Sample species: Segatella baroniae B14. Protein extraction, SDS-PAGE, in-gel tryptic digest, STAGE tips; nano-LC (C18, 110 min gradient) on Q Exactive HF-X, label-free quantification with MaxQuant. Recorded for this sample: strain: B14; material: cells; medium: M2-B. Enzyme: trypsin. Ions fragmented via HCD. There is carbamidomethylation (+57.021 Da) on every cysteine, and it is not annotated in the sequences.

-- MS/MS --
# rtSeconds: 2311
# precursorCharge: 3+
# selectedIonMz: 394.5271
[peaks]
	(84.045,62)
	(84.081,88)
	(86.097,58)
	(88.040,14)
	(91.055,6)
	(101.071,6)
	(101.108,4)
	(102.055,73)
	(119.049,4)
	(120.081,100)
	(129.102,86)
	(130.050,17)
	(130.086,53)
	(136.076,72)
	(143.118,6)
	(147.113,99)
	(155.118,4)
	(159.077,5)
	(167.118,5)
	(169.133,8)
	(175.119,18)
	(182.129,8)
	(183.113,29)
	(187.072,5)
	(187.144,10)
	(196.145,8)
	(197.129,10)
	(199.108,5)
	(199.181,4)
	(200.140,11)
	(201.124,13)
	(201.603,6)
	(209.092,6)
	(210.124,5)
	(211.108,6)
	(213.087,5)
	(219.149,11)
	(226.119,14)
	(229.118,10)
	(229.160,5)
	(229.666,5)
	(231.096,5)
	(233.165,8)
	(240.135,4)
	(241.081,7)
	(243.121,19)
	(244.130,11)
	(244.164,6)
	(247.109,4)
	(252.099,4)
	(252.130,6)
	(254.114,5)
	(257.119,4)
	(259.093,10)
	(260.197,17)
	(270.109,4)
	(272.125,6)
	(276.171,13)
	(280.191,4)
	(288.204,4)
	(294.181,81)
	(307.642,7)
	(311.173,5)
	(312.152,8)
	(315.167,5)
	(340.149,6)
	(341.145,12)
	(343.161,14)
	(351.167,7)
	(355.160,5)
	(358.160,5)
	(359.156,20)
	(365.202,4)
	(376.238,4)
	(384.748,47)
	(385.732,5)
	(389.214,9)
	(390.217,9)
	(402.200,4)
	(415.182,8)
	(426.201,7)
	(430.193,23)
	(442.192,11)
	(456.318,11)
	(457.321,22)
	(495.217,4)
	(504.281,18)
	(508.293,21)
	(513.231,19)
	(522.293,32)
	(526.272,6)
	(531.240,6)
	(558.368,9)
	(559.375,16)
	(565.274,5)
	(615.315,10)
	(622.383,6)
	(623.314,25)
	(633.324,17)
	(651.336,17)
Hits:
* DKDATEEVFK (almost certain)
Formula: C51H80N12O20 | Monoisotopic mass: 1180.5612 Da | Precursor mass error: -1.4 ppm | Cleavages seen: 8 of 9 | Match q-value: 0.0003 | Protein match: UDP-glucose 4-epimerase (galE, D8DXV1) | Measured neutral mass: 1180.559 Da | Residues whose order the peaks leave open: D1-K2
Peak assignments: imm E-H2O = 84.045 | imm K-NH3 = 84.081 | a1 = 88.040 | imm K = 101.108 | imm E = 102.055 | imm F = 120.081 | y1-H2O = 129.102 | y1-NH3 = 130.086 | y1 = 147.113 | y3²⁺ = 197.129 | b2-H2O = 226.119 | b2 = 244.130 | b5-H2O²⁺ = 257.119 | y2-H2O = 276.171 | y2 = 294.181 | KDA internal = 315.167 | EEV-H2O internal = 340.149 | b3-H2O = 341.145 | EEV internal = 358.160 | b3 = 359.156 | a4 = 402.200 | b4 = 430.193 | y4-H2O = 504.281 | b5-H2O = 513.231 | y4 = 522.293 | b5 = 531.240 | y5-H2O = 633.324 | y5 = 651.336